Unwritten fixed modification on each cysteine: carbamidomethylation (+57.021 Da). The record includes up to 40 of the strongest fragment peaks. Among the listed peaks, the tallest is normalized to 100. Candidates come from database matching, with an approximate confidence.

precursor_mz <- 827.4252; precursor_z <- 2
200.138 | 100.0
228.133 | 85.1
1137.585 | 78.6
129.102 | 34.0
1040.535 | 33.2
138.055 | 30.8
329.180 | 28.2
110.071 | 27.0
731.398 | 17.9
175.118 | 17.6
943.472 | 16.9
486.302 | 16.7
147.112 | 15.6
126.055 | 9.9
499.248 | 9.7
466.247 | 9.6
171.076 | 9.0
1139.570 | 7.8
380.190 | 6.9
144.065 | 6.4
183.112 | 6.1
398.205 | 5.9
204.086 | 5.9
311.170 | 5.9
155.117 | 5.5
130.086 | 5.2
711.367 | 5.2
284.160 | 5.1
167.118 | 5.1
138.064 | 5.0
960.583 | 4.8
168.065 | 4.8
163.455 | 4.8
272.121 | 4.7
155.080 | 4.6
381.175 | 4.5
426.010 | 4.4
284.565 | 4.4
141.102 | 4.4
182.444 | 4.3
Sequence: NITSTPPPDASSPGGKK
P(correct): 99%
Next best: n/a
Elemental formula: C70H116N20O26
Theoretical neutral mass: 1652.8370 Da
Precursor error: -0.7 ppm
Share of listed intensity explained: 69%
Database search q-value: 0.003
Source protein: Basic helix-loop-helix ARNT-like protein 1 (BMAL1, O00327)
Position in protein: 523-539
Organism: Homo sapiens
Peak labels: 147.11 is y1; 486.30 is y5; 731.40 is y8; 1040.54 is y11; 1137.59 is y12; 228.13 is b2; 329.18 is b3; 711.37 is b7; 129.10 is y1-18; 130.09 is y1-17; 311.17 is b3-18; 398.21 is b4-18; 499.25 is b5-18; 200.14 is a2; 155.08 is int(PG); 272.12 is int(SSP); 381.18 is int(PPDA)

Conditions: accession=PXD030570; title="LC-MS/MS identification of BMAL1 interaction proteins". Derived from Homo sapiens. The proteins were cleaved with trypsin. The mass spectrometer used was Q Exactive, with HCD as the fragmentation method.